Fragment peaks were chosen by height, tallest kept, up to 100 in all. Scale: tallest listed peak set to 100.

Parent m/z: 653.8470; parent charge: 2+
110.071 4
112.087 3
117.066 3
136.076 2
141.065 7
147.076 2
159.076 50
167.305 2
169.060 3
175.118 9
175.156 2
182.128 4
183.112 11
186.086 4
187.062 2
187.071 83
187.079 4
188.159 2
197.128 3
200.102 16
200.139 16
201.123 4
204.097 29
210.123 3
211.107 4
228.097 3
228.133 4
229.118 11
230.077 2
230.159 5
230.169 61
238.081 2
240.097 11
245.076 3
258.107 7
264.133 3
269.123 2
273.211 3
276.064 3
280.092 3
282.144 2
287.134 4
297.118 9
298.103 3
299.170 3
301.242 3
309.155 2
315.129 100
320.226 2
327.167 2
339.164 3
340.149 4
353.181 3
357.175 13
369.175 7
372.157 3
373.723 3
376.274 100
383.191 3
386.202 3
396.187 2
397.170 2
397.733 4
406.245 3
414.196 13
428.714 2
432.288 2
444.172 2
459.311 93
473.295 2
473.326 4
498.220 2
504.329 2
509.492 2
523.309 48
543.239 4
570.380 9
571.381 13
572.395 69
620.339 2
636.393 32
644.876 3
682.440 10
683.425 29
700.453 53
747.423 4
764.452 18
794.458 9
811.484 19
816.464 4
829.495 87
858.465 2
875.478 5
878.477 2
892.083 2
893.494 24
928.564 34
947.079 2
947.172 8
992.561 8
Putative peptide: DAQVEQLM(+15.99)K(+229.16) [high, 99%]
Calculated monoisotopic mass: 1305.6801 Da
Precursor mass error: -0.5 ppm
Explained intensity: 71%
Bond coverage: 7 of 8
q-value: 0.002
Organism: Chlamydomonas reinhardtii
Order taken from the database: D1-A2
Fragment annotation: 315.129 (b3+) | 376.274 (y1+) | 459.311 (y2-CH4SO+) | 829.495 (y5-CH4SO+) | 187.071 (b2+) | 572.395 (y3-CH4SO+) | 230.169 (tag ion) | 700.453 (y4-CH4SO+) | 159.076 (a2+) | 523.309 (y2+) | 928.564 (y6-CH4SO+) | 636.393 (y3+) | 893.494 (y5+) | 764.452 (y4+) | 357.175 (int. QVE) | 414.196 (b4+) | 297.118 (b3-H2O+) | 992.561 (y6+) | 875.478 (y5-H2O+) | 543.239 (b5+) | 747.423 (y4-NH3+) | 287.134 (a3+) | 169.060 (b2-H2O+) | 339.164 (int. QVE-H2O) | 299.170 (int. AQV) | 298.103 (b3-NH3+) | 386.202 (a4+) | 397.170 (b4-NH3+) | 396.187 (b4-H2O+)

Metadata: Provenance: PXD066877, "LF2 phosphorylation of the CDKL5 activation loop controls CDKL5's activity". Sample origin: Chlamydomonas reinhardtii. Recorded for this sample: method: TMT 6-plex, Q Exactive Plus. Protease used: trypsin. The fragments were produced by HCD.